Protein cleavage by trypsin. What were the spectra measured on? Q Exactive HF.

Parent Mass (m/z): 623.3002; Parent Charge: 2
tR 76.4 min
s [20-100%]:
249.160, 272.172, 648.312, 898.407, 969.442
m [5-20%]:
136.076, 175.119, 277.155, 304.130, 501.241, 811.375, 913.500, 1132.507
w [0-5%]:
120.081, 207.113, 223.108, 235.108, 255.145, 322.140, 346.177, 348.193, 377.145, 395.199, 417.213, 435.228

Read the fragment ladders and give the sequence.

The precursor at m/z 623.3002 with charge 2+ has a neutral mass of 1244.586 Da.

In the y series, reading runs from the C-terminus and begins at water plus a proton (19.018):
y1 175.119: +156.101 = R
y2 272.172: +97.053 = P
y? 501.241: +229.069 = a gap, perhaps D + N
y? 648.312: +147.071 = F
y? 811.375: +163.063 = Y
y? 898.407: +87.032 = S
y? 969.442: +71.035 = A
y? 1132.507: +163.065 = Y
Delta mass, final y ion to intact peptide (MH+): 113.09 = L/I

b ladder from the N-terminus, baseline proton = 1.007:
b2 277.155: +276.148 = a gap, perhaps L/I + Y
b3 348.193: +71.038 = A
b4 435.228: +87.035 = S

Together the steps give LYASYF[gap 229.069]PR, with each open stretch written as its mass. Leu and Ile weigh the same, so both are written L.

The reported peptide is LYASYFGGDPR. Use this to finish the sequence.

229.069 Da is GGD, whose residues add up to 229.070.
The peptide's calculated mass is 1244.583 Da.

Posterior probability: 99%
Interpreted peaks: 272.172 is y2 | 969.442 is y9 | 898.407 is y8 | 249.160 is a2 | 648.312 is y6 | 811.375 is y7 | 277.155 is b2 | 1132.507 is y10 | 136.076 is imm Y | 501.241 is y5 | 304.130 is internal YAS-H2O | 175.119 is y1 | 255.145 is y2-NH3 | 322.140 is internal YAS | 377.145 is internal FGGD | 417.213 is b4-H2O | 348.193 is b3 | 435.228 is b4 | 235.108 is internal YA | 207.113 is internal YA-CO | 120.081 is imm F